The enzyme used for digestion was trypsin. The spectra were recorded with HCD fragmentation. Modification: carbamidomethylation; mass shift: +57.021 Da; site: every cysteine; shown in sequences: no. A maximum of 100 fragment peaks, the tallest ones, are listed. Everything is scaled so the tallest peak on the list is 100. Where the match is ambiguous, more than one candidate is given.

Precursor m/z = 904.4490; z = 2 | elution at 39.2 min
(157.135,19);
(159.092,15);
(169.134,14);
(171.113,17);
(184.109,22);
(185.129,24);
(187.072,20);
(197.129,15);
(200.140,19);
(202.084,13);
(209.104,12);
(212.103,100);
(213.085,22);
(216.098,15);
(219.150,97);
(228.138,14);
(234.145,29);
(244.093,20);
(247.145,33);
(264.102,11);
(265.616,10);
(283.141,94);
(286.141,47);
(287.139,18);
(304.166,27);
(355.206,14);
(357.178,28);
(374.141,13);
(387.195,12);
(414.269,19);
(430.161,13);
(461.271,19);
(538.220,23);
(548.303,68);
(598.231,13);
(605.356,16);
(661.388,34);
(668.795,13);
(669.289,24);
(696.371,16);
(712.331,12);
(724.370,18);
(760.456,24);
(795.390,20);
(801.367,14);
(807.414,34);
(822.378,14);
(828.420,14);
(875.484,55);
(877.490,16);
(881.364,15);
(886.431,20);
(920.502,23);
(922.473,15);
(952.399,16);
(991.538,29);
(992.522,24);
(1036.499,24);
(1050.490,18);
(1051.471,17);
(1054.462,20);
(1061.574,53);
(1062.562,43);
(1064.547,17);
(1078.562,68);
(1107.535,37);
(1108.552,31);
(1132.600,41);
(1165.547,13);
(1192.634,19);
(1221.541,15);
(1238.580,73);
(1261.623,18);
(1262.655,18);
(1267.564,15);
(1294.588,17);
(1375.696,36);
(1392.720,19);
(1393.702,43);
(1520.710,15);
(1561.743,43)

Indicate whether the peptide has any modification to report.
No modifications to list.

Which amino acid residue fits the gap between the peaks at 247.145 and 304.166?
Spacing 57.021 -> glycine (G), residue mass 57.021.

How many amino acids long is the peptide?
It contains 16 residues.

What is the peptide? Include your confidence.
FVGENEAWDVISNISK [99%]

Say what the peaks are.
219.150 = a2 | 548.303 = y5 | 875.484 = y8 | 1061.574 = y9 | 286.141 = internal VGE | 1561.743 = y14 | 1132.600 = y10 | 1375.696 = y12 | 661.388 = y6 | 247.145 = b2 | 234.145 = y2 | 304.166 = b3 | 760.456 = y7 | 461.271 = y4 | 159.092 = imm W

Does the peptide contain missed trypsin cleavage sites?
No site was missed.

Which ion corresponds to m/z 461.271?
Peak at m/z 461.271, assigned y4: the last 4 residues (NISK), charge 1+.

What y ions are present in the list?
y2, y4, y5, y6, y7, y8, y9, y10, y12 and y14.